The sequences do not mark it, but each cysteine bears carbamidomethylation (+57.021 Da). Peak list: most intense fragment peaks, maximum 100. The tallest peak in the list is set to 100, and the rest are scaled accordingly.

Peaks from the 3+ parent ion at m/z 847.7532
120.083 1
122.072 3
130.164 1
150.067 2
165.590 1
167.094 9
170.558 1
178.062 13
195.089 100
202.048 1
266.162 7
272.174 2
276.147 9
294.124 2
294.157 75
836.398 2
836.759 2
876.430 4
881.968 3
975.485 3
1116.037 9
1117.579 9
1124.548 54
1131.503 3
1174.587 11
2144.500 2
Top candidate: GHVPSDADRFQVDLQNGSSMKPR
Estimated confidence: high
Molecular formula: C106H169N35O36S
Calculated mass: 2540.2190 Da
Bonds covered: 7 of 22
Organism: Homo sapiens
Residues the ladder does not order: G1-H2, P4-D8, R9-D13, L14-Q15, N16-S19, M20-K21, P22-R23
Fragment matches: 272.174 y2, 266.162 y4²⁺, 876.430 y8, 1117.579 y10, 881.968 y15²⁺, 1124.548 y20²⁺, 195.089 b2, 294.157 b3, 1116.037 y20-NH3²⁺, 276.147 b3-H2O, 167.094 a2, 120.083 immonium F

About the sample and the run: Sample origin: Homo sapiens. Digestion enzyme: trypsin. Fragmentation was done with HCD.